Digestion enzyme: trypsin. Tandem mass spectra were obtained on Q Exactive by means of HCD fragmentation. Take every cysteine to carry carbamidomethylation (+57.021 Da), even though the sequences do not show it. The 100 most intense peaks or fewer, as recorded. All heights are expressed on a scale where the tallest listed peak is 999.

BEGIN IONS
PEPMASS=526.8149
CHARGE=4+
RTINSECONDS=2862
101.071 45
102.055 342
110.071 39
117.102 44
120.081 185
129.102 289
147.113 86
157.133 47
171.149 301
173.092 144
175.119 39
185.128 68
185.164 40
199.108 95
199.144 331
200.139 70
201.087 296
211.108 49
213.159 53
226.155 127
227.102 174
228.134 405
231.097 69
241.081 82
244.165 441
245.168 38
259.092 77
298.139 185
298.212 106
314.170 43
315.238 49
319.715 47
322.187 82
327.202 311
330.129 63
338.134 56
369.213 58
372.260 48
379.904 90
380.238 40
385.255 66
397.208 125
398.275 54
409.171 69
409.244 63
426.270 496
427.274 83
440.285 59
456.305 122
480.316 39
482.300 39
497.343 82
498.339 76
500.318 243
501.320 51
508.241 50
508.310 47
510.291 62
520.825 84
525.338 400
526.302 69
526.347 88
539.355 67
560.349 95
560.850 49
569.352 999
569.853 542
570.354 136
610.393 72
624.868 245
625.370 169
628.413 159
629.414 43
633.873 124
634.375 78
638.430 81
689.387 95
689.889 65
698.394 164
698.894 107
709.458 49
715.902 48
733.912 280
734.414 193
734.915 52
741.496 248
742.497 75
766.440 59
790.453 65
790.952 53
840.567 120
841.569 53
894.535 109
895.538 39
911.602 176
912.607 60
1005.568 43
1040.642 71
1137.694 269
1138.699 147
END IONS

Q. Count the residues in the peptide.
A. 20 residues.

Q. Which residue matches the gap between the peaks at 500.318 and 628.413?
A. Delta = 128.095; match: lysine (K) (residue mass 128.095).

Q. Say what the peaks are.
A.
m/z 147.113: y1 +K
m/z 244.165: y2 +P
m/z 372.260: y3 +K
m/z 500.318: y5 +GA
m/z 628.413: y6 +K
m/z 741.496: y7 +L
m/z 840.567: y8 +V
m/z 911.602: y9 +A
m/z 456.305: y9++
m/z 1040.642: y10 +E
m/z 520.825: y10++
m/z 1137.694: y11 +P
m/z 569.352: y11++
m/z 379.904: y11+++
m/z 633.873: y12++ +E
m/z 698.394: y13++ +E
m/z 733.912: y14++ +A
m/z 790.453: y15++ +L
m/z 199.144: b2 +VV
m/z 298.212: b3 +V
m/z 426.270: b4 +Q
m/z 709.458: b7 +VLA
m/z 129.102: y1-H2O
m/z 226.155: y2-H2O
m/z 560.349: y11-H2O++
m/z 624.868: y12-H2O++
m/z 689.387: y13-H2O++
m/z 409.244: b4-NH3
m/z 508.310: b5-NH3
m/z 171.149: a2
m/z 398.275: a4
m/z 157.133: int(LA-CO)
m/z 173.092: int(AE-CO)
m/z 185.128: int(LA)
m/z 185.164: int(VL-CO)
m/z 199.108: int(EP-CO)
m/z 200.139: int(AK)
m/z 201.087: int(AE)
m/z 213.159: int(VL)
m/z 227.102: int(EP)
m/z 228.134: int(VQ)
m/z 231.097: int(EE-CO)
m/z 241.081: int(EE-H2O)
m/z 259.092: int(EE)
m/z 298.139: int(PEA)
m/z 314.170: int(LAE)
m/z 327.202: int(VVQ)
m/z 330.129: int(AEE)
m/z 385.255: int(KGAK)
m/z 397.208: int(PEAV)
m/z 440.285: int(VQVL)
m/z 510.291: int(PEAVL)
m/z 101.071: Imm-Q
m/z 102.055: Imm-E
m/z 245.168: y2 13C
m/z 380.238: y11+++ 13C
m/z 427.274: b4 13C
m/z 501.320: y5 13C
m/z 560.850: y11-H2O++ 13C
m/z 569.853: y11++ 13C
m/z 570.354: y11++ 13C2
m/z 625.370: y12-H2O++ 13C
m/z 629.414: y6 13C
m/z 634.375: y12++ 13C
m/z 689.889: y13-H2O++ 13C
m/z 698.894: y13++ 13C
m/z 734.414: y14++ 13C
m/z 734.915: y14++ 13C2
m/z 742.497: y7 13C
m/z 790.952: y15++ 13C
m/z 841.569: y8 13C
m/z 912.607: y9 13C
m/z 1138.699: y11 13C

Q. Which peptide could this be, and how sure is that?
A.
#1 VVVQVLAEEPEAVLKGAKPK	secure, 99%

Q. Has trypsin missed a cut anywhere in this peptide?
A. 1 (after K15).

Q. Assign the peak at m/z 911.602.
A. mz=911.602; ion=y9; description=the last 9 residues (AVLKGAKPK), charge 1+

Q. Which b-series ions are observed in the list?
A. b2, b3, b4 and b7.